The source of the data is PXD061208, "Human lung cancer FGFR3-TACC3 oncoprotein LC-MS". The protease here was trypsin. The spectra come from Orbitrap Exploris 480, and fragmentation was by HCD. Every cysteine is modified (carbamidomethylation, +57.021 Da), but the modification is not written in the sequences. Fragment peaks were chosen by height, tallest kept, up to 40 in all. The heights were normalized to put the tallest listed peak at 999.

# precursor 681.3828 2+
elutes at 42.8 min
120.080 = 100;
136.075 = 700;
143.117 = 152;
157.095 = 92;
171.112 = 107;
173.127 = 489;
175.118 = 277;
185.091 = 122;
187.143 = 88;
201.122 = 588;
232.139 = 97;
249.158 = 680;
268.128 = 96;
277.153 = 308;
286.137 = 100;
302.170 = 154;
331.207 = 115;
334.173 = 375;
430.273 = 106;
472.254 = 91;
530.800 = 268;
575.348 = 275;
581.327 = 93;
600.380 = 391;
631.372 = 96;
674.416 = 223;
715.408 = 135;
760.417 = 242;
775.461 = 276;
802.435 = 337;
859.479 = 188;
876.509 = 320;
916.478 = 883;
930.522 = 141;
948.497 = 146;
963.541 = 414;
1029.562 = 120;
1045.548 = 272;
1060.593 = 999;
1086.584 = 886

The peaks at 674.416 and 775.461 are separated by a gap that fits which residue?
The residue matching the gap of 101.045 is threonine (T), residue mass 101.048.

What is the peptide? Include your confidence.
{"SLTPSTTVSSILR": "99%"}

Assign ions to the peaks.
173.127 (a2), 175.118 (y1), 201.122 (b2), 268.128 (internal-TPS-H2O), 286.137 (internal-TPS), 302.170 (b3), 530.800 (y10++), 575.348 (y5), 581.327 (y11++), 674.416 (y6), 775.461 (y7), 859.479 (y8-NH3), 876.509 (y8), 963.541 (y9), 1060.593 (y10)

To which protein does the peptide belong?
Disks large homolog 5 (DLG5, Q8TDM6), residues 1181 to 1193.

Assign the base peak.
m/z 1060.593 is y10: the last 10 residues (PSTTVSSILR), charge 1+.

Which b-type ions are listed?
b2 and b3.